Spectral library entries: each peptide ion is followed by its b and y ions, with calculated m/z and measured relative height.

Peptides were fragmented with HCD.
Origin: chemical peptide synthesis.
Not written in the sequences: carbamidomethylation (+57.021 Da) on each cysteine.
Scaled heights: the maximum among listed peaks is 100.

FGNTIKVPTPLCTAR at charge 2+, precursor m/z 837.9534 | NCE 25
915.47 , 100 y8
760.44 , 45 b7
1014.54 , 30 y9
1142.64 , 27 y10
533.27 , 10 b5
420.19 , 9 b4
661.37 , 6 b6
717.37 , 5 y6
175.12 , 4 y1
571.82 , 4 y10++
1255.72 , 4 y11
319.14 , 2 b3
458.24 , 2 y8++
735.91 , 2 y13++
818.42 , 2 y7
958.54 , 2 b9
507.77 , 1 y9++
764.42 , 1 y14++

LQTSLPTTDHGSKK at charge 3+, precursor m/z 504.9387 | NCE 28
636.33 , 100 y12++
485.75 , 72 y9++
242.15 , 36 b2
970.50 , 35 y9
542.29 , 16 y10++
585.81 , 16 y11++
556.32 , 9 y5
700.36 , 7 y13++
147.11 , 5 y1
278.66 , 4 y5++
343.20 , 4 b3
772.39 , 4 y7
873.44 , 4 y8
419.26 , 2 y4
671.35 , 2 y6
683.85 , 2 b13++
437.22 , 1 y8++
1083.58 , 1 y10

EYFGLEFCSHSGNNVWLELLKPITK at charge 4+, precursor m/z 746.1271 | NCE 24
791.41 , 100 y20+++
848.11 , 100 y22+++
897.13 , 61 y23+++
748.39 , 46 y19+++
829.10 , 25 y21+++
293.11 , 23 b2
699.37 , 10 y18+++
458.30 , 5 y4
440.18 , 4 b3
586.39 , 4 y5
620.89 , 4 y10++
856.49 , 4 y15++
941.60 , 4 y8
527.85 , 3 y9++
699.48 , 3 y6
812.56 , 3 y7
925.02 , 3 y16++
951.49 , 3 y24+++
968.54 , 3 y17++
1054.69 , 3 y9
1240.77 , 3 y10
147.11 , 1 y1
646.03 , 1 y17+++
812.97 , 1 y14++

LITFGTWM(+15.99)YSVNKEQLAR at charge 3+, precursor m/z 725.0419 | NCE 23
973.98 , 100 y16++
849.92 , 34 y14++
227.18 , 25 b2
923.45 , 23 y15++
328.22 , 9 b3
770.88 , 6 y12++
821.41 , 6 y13++
1030.52 , 4 y17++
677.84 , 1 y11++

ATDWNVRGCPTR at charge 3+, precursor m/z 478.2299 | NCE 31
630.80 , 100 y10++
573.29 , 66 y9++
681.32 , 30 y11++
480.25 , 22 y8++
173.09 , 9 b2
175.12 , 8 y1
423.22 , 7 y7++
590.27 , 5 y5
373.69 , 4 y6++
373.22 , 3 y3
288.12 , 2 b3
687.31 , 2 b6

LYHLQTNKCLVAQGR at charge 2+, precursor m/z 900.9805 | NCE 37
414.21 , 100 b3
1274.66 , 51 y11
1146.60 , 45 y10
1387.75 , 30 y12
762.91 , 23 y13++
803.42 , 19 y7
431.24 , 18 y4
1045.56 , 18 y9
931.51 , 14 y8
175.12 , 11 y1
527.30 , 11 b4
844.44 , 8 y14++
530.30 , 7 y5
643.39 , 7 y6
655.36 , 7 b5
360.20 , 6 y3
232.14 , 3 y2
694.38 , 3 y12++
1370.72 , 3 b11

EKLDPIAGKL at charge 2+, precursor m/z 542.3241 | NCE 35
598.39 , 100 y6
388.26 , 43 y4
317.22 , 29 y3
713.42 , 28 y7
826.50 , 27 y8
371.23 , 24 b3
486.26 , 22 b4
260.20 , 21 y2
258.14 , 11 b2
477.80 , 9 y9++
696.39 , 8 b6
132.10 , 7 y1
476.78 , 7 b9++
357.21 , 6 y7++
767.43 , 6 b7
501.34 , 5 y5
824.45 , 5 b8
583.31 , 4 b5
299.70 , 3 y6++
952.55 , 3 b9

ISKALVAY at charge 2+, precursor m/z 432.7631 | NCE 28
182.08 , 100 y1
253.12 , 42 y2
751.43 , 40 y7
612.41 , 26 b6
683.45 , 26 b7
513.34 , 12 b5
664.40 , 12 y6
400.26 , 9 b4
201.12 , 7 b2
329.22 , 3 b3
306.71 , 2 b6++
352.19 , 2 y3
465.27 , 1 y4

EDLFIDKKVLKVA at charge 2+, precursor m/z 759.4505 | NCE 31
245.08 , 100 b2
358.16 , 91 b3
665.39 , 63 b11++
714.93 , 63 b12++
317.22 , 47 y3
505.23 , 30 b4
637.42 , 27 y11++
900.59 , 24 y8
1013.67 , 22 y9
1088.60 , 21 b9
189.12 , 20 y2
785.56 , 20 y7
1201.68 , 20 b10
580.87 , 13 y10++
989.53 , 13 b8
430.30 , 12 y4
618.31 , 10 b5
1160.74 , 9 y10
694.93 , 7 y12++
601.34 , 5 b10++
733.34 , 5 b6

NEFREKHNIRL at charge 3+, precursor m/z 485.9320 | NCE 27
606.85 , 100 y9++
326.70 , 93 y5++
515.33 , 65 y4
804.40 , 53 b6
671.37 , 45 y10++
652.39 , 26 y5
390.75 , 22 y6++
244.09 , 16 b2
401.29 , 13 y3
471.23 , 13 b7++
533.32 , 9 y8++
528.25 , 8 b8++
132.10 , 7 y1
288.20 , 5 y2